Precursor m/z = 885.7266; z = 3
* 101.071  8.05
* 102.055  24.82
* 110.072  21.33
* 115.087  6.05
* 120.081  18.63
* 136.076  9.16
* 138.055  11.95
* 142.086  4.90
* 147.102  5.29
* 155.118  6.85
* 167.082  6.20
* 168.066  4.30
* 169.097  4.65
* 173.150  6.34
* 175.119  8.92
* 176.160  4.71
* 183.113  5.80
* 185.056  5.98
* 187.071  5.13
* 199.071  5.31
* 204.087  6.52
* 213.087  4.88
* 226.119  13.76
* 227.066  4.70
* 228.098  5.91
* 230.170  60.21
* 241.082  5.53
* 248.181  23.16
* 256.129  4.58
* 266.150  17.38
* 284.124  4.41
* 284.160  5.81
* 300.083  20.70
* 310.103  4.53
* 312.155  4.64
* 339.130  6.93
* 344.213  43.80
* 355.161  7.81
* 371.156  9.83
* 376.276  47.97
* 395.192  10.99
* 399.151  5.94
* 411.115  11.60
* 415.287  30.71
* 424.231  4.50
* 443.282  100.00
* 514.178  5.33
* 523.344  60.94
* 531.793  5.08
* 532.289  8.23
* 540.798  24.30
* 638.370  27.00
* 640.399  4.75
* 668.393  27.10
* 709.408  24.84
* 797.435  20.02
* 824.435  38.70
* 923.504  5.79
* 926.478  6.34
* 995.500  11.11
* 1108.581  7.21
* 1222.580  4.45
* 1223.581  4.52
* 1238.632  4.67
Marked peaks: 376.276 y1 +K[TMT6plex], 523.344 y2 +F, 638.370 y3 +D, 709.408 y4 +A, 824.435 y5 +D, 923.504 y6 +V, 344.213 b1 +[TMT6plex]-N, 443.282 b2 +V, 668.393 b4 +PQ, 797.435 b5 +E, 926.478 b6 +E, 1222.580 y9-H3PO4, 995.500 b7-H3PO4, 1108.581 b8-H3PO4, 415.287 a2, 640.399 a4, 187.071 internal DA, 226.119 internal PQ, 355.161 internal PQE, 101.071 Imm-Q, 102.055 Imm-E, 120.081 Imm-F, 230.170 tag ion, 1223.581 y9-H3PO4 13C
Best candidate: [TMT6plex]-NVPQEES[Phospho]LEDS[Phospho]DVDADFK[TMT6plex] (prob. 99%)
Formula: C101[13C]8H171N23[15N]2O47P2
Precursor mass error: +5.1 ppm
From protein: Importin subunit alpha-4 (Kpna3, O35344)
Organism: Mus musculus
Neutral mass: 2654.158 Da
Residues whose order the peaks leave open: P3-Q4, S7-D12

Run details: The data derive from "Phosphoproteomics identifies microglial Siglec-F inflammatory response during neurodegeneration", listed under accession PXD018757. The sample material stems from Mus musculus. Recorded for this sample: method: TMT labelled, phosphopeptide enrichment, LC-MS/MS. The sample was digested using trypsin. Fragmentation technique: HCD.